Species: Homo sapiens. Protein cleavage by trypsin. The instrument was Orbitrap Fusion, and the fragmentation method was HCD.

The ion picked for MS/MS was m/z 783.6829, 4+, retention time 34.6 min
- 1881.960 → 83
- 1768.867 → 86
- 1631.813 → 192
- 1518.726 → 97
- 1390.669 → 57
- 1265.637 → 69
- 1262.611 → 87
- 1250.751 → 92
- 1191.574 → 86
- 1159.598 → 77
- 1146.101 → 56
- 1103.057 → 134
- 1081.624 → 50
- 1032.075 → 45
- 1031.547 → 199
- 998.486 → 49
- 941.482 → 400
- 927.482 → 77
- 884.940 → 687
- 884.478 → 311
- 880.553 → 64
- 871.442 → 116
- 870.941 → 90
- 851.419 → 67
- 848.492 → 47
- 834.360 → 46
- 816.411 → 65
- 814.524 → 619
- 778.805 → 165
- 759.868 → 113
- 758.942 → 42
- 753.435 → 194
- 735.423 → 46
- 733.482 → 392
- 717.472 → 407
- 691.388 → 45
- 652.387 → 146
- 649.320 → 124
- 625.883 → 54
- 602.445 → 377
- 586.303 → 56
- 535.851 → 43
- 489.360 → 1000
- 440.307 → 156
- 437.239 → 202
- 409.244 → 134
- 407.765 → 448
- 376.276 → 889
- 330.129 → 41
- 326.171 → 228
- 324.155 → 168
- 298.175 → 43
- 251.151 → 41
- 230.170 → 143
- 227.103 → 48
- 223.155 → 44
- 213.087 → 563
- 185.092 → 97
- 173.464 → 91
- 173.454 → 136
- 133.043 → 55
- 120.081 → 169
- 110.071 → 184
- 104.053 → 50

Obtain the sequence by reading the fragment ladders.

For the precursor at m/z 783.6829 in charge state 4+, the neutral mass is 3130.702 Da.

y ions: C-terminus first, starting mass water plus a proton (19.018):
y1 376.276: +357.258 = K(+229.16)
y2 489.360: +113.084 = L/I
y3 602.445: +113.085 = L/I
y4 717.472: +115.027 = D
y5 814.524: +97.052 = P
y? 1250.751: +436.227 = a gap (residues unknown)
Subtract the last y ion from the whole peptide (MH+): 1880.96 = a gap (residues unknown)

From a start of one proton (1.007), the b ions read from the N-terminal end:
b2 440.307: +439.300 = a gap consistent with L/I + P, after taking off the terminal +229.16
b4 652.387: +212.080 = a gap consistent with D + P
b5 753.435: +101.048 = T
b6 884.478: +131.043 = M
b7 1031.547: +147.069 = F
b8 1191.574: +160.027 = C(+57.02)
b9 1262.611: +71.037 = A
b10 1390.669: +128.058 = Q
b11 1518.726: +128.057 = Q
b12 1631.813: +113.087 = L/I
b13 1768.867: +137.054 = H
b14 1881.960: +113.093 = L/I

These singly charged ions give only part of the sequence: {439.300}{212.080}TMFC(cam)AQQLHL{436.227}PDLLK(tmt). Any L could be I.

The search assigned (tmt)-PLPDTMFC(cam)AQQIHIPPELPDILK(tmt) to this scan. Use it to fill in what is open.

Gap 439.300 -> (tmt)-PL (439.300)
Gap 212.080 -> PD (212.080)
Gap 436.227 -> PPEL (436.232)
Its calculated mass is 3130.696 Da, and the precursor gives 3130.702.

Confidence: 99%
Marked peaks: y2 at 489.360; y1 at 376.276; b13++ at 884.940; y5 at 814.524; PD internal at 213.087; y5++ at 407.765; y4 at 717.472; b14++ at 941.482; y3 at 602.445; b6 at 884.478; LPD internal at 326.171; IPPE internal at 437.239; b7 at 1031.547; b5 at 753.435; b12 at 1631.813; imm. H at 110.071; imm. F at 120.081; PPE internal at 324.155; b2 at 440.307; b4 at 652.387; cleaved tag at 230.170; b17++ at 1103.057; PPELPD internal at 649.320; PD-CO internal at 185.092; b11 at 1518.726; y9 at 1250.751; b9 at 1262.611; b8 at 1191.574; b13 at 1768.867; b14 at 1881.960; b18++ at 1159.598; b20++ at 1265.637; b10 at 1390.669; imm. C(cam) at 133.043; y9++ at 625.883; imm. M at 104.053; PE internal at 227.103; b5-H2O at 735.423; IH-CO internal at 223.155; IH internal at 251.151